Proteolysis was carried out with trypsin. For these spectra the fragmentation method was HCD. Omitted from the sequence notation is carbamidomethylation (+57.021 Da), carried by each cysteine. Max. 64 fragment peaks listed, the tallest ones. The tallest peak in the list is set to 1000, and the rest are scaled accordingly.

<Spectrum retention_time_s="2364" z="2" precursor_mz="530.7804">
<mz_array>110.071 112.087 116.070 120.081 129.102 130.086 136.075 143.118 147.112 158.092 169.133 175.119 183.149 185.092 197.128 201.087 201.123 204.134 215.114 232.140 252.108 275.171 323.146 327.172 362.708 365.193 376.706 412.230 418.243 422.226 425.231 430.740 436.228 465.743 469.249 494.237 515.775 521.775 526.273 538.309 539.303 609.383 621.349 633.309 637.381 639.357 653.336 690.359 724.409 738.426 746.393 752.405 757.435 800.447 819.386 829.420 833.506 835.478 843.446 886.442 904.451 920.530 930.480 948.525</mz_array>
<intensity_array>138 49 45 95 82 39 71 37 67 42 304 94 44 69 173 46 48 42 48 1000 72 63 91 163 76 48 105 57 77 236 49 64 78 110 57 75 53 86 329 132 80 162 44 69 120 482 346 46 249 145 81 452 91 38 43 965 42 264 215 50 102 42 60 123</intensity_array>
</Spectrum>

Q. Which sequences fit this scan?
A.
#1 (+42.01)-ASPLRFDGR | high, 98%

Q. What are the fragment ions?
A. [(175.12, "y1"), (232.14, "y2"), (494.24, "y4"), (430.74, "y7^2"), (201.09, "b2"), (829.42, "b7"), (886.44, "b8"), (158.09, "y1-NH3"), (215.11, "y2-NH3"), (633.31, "y5-NH3"), (746.39, "y6-NH3"), (843.45, "y7-NH3"), (422.23, "y7-NH3^2"), (930.48, "y8-NH3"), (465.74, "y8-NH3^2"), (521.78, "p-H2O^2"), (112.09, "imm(R-NH3)"), (120.08, "imm(F)")]

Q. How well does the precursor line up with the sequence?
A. Referenced to the computed m/z of 530.7803, the error is +0.1 ppm.